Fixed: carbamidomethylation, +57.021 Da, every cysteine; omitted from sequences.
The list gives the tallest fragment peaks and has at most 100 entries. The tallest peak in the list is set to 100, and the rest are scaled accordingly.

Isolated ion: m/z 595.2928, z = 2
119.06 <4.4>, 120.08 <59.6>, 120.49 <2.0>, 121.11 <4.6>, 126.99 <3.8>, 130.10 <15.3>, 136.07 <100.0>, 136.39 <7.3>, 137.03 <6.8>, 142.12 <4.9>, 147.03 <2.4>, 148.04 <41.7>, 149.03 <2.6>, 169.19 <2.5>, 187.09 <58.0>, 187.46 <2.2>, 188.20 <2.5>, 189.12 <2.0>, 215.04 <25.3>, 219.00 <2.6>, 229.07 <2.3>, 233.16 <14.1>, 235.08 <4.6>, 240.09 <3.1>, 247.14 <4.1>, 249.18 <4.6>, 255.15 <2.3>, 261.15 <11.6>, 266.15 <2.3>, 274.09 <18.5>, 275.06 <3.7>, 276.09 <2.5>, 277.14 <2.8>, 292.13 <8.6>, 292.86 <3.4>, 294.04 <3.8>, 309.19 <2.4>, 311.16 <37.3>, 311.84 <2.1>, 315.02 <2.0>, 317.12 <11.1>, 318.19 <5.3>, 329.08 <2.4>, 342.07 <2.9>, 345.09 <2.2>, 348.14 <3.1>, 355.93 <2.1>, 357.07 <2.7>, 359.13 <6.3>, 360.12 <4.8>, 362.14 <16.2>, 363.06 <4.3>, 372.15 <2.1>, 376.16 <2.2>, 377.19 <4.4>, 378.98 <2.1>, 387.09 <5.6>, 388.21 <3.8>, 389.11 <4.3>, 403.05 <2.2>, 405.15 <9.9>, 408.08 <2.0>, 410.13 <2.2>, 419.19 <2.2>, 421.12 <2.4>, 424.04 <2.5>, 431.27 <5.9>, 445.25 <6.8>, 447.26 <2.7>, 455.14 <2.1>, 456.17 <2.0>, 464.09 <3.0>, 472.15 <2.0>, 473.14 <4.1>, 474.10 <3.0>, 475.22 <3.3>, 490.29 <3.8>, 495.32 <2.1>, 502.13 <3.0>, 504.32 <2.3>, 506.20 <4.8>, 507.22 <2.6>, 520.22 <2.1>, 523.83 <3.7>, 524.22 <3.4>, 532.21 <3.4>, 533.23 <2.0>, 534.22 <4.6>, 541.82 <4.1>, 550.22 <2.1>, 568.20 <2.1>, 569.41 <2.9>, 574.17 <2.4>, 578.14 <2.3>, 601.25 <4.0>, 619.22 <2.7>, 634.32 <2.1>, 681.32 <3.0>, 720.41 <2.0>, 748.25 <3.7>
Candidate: DVFLGSFLYE (98%)
Formula: C58H80N10O17
Calculated monoisotopic mass: 1188.5703 Da
Cleavages seen: 7 of 9
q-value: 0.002
Observed mass: 1188.571 Da
Termini: one end was not made by the enzyme
Residues whose order the peaks leave open: D1-V2, F7-L8
Marked peaks:
148.04 y1
311.16 y2
215.04 b2
362.14 b3
475.22 b4
532.21 b5
619.22 b6
130.10 y1-H2O
601.25 b6-H2O
187.09 a2
447.26 a4
120.08 Imm-F
136.07 Imm-Y
363.06 b3 iso1

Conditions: Enzyme used for proteolysis: trypsin. Ion dissociation was performed by HCD. Fragment masses are of low resolution, good to about 0.5 m/z.